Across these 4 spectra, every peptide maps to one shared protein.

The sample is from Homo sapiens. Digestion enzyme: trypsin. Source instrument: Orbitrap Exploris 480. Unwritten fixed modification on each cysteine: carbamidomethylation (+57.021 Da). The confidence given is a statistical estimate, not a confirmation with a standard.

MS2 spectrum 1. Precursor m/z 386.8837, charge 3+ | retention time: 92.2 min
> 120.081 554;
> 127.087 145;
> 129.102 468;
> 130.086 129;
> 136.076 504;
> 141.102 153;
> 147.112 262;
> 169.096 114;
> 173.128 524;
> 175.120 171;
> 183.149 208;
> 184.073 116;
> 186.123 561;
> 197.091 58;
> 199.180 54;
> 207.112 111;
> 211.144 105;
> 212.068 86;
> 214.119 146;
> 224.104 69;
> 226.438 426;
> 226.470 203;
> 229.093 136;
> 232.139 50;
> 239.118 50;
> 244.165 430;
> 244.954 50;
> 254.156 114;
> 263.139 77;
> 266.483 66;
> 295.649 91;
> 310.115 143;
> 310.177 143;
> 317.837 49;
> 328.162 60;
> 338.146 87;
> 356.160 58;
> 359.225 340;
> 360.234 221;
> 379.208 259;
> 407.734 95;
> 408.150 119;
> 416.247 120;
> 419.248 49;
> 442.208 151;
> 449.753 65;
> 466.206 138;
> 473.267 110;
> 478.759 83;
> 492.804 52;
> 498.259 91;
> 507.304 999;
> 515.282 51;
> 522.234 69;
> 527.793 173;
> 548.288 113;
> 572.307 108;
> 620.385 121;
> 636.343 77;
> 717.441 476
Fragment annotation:
* 147.112 = y1+
* 360.234 = y3+
* 507.304 = y4+
* 254.156 = y4++
* 620.385 = y5+
* 717.441 = y6+
* 359.225 = y6++
* 416.247 = y7++
* 473.267 = y8++
* 214.119 = b2+
* 328.162 = b3+
* 442.208 = b4+
* 129.102 = y1-H2O+
* 130.086 = y1-NH3+
* 407.734 = y7-NH3++
* 197.091 = b2-NH3+
* 522.234 = b5-NH3+
* 498.259 = b9-NH3++
* 186.123 = a2+
* 183.149 = int PI-CO
* 211.144 = int PI
* 229.093 = int NN
* 120.081 = immonium F
Leading candidate: NVNNPIFGRK, 99%

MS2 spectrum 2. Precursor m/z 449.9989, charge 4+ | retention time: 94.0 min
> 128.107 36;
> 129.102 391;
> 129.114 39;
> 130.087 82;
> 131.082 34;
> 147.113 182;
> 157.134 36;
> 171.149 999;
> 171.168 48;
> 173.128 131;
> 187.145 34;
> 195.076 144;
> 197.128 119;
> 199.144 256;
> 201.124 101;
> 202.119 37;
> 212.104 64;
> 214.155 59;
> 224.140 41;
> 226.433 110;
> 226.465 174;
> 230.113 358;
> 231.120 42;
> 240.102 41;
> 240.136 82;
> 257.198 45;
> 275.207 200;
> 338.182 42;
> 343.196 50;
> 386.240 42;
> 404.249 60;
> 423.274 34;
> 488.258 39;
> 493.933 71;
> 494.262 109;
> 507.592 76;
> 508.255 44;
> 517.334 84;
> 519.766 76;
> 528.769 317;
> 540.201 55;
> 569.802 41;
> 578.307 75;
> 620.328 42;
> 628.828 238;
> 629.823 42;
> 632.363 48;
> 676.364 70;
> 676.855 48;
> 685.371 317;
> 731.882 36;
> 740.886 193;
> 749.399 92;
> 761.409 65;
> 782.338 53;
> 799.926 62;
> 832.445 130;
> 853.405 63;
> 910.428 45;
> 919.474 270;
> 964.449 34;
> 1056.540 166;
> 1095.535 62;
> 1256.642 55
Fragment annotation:
* 147.113 = y1+
* 275.207 = y2+
* 404.249 = y3+
* 517.334 = y4+
* 632.363 = y5+
* 761.409 = y6+
* 832.445 = y7+
* 919.474 = y8+
* 1056.540 = y9+
* 528.769 = y9++
* 578.307 = y10++
* 1256.642 = y11+
* 628.828 = y11++
* 685.371 = y12++
* 749.399 = y13++
* 799.926 = y14++
* 199.144 = b2+
* 129.102 = y1-H2O+
* 130.087 = y1-NH3+
* 257.198 = y2-H2O+
* 386.240 = y3-H2O+
* 519.766 = y9-H2O++
* 676.364 = y12-H2O++
* 676.855 = y12-NH3++
* 740.886 = y13-NH3++
* 171.149 = a2+
* 173.128 = int VT-CO
* 201.124 = int VT
* 202.119 = int TQ-CO
* 212.104 = int TQ-H2O
* 230.113 = int TQ
* 338.182 = int TVH
* 343.196 = int TQI
Leading candidate: VVTQITVHSAEDLEKK, 99%

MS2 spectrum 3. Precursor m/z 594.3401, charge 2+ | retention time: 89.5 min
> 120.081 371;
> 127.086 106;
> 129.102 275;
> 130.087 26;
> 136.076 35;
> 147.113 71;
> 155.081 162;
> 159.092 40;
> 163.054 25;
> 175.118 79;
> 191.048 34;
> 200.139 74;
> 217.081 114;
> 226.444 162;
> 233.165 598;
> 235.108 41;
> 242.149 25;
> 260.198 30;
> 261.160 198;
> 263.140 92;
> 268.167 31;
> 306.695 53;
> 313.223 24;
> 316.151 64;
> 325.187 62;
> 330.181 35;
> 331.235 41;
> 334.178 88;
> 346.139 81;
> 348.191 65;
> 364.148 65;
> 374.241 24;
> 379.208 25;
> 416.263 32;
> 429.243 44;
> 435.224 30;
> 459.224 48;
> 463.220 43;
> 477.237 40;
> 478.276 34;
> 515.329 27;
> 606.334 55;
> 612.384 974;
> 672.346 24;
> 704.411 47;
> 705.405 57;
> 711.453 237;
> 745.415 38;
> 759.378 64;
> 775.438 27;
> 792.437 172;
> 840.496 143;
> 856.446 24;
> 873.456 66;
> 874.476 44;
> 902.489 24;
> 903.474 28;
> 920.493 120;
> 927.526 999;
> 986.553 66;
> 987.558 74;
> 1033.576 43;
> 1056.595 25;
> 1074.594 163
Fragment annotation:
* 175.118 = y1+
* 416.263 = y3+
* 515.329 = y4+
* 612.384 = y5+
* 306.695 = y5++
* 711.453 = y6+
* 840.496 = y7+
* 927.526 = y8+
* 1074.594 = y9+
* 261.160 = b2+
* 348.191 = b3+
* 477.237 = b4+
* 1056.595 = y9-H2O+
* 330.181 = b3-H2O+
* 459.224 = b4-H2O+
* 233.165 = a2+
* 217.081 = int SE
* 235.108 = int FS
* 242.149 = int QL
* 316.151 = int SEV
* 325.187 = int PVQ
* 346.139 = int FSE-H2O
* 364.148 = int FSE
* 463.220 = int FSEV
* 120.081 = immonium F
Leading candidate: IFSEVPVQLR, 99%

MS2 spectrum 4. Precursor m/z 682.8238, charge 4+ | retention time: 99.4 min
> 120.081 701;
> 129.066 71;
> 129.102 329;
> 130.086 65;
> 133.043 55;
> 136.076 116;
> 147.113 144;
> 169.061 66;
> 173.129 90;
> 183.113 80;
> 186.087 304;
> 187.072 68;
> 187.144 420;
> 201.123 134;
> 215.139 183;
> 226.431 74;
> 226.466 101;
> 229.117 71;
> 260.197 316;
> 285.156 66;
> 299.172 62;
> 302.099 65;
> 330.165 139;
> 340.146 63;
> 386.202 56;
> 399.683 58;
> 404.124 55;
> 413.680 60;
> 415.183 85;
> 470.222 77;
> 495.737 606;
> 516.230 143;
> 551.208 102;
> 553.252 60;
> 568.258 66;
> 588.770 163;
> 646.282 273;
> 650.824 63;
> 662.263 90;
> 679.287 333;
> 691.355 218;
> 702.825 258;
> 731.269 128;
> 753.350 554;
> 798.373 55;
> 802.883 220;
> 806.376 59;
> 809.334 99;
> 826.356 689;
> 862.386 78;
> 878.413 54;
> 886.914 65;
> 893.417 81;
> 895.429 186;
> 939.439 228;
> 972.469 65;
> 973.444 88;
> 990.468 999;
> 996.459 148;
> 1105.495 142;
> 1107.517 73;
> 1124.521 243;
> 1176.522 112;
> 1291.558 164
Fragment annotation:
* 147.113 = y1+
* 260.197 = y2+
* 691.355 = y5+
* 806.376 = y6+
* 893.417 = y7+
* 990.468 = y8+
* 495.737 = y8++
* 1105.495 = y9+
* 553.252 = y9++
* 1176.522 = y10+
* 588.770 = y10++
* 1291.558 = y11+
* 646.282 = y11++
* 702.825 = y12++
* 753.350 = y13++
* 802.883 = y14++
* 895.429 = y16++
* 679.287 = b5+
* 340.146 = b5++
* 826.356 = b6+
* 413.680 = b6++
* 939.439 = b7+
* 470.222 = b7++
* 996.459 = b8+
* 1124.521 = b9+
* 129.102 = y1-H2O+
* 130.086 = y1-NH3+
* 973.444 = y8-NH3+
* 886.914 = y16-NH3++
* 662.263 = b5-NH3+
* 809.334 = b6-NH3+
* 173.129 = int VT-CO
* 183.113 = int VT-H2O
* 186.087 = int GQ
* 187.072 = int DA
* 187.144 = int TL-CO
* 201.123 = int VT
* 215.139 = int TL
* 229.117 = int LD
* 285.156 = int GQV
* 299.172 = int LGQ
* 302.099 = int DAD
* 330.165 = int TLD
* 386.202 = int GQVT
* 404.124 = int CDQ
* 415.183 = int LDAD
* 120.081 = immonium F
* 133.043 = immonium C(cam)
Leading candidate: KFCDQFLGQVTLDADPSDCRDLK, 99%

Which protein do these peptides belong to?
Calpain-6 (CAPN6, Q9Y6Q1).

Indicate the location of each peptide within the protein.
NVNNPIFGRK (342-351), IFSEVPVQLR (486-495), VVTQITVHSAEDLEKK (516-531), KFCDQFLGQVTLDADPSDCRDLK (587-609).

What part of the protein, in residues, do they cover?
Residues covered: 59; residues in the protein: 641; coverage: 9%.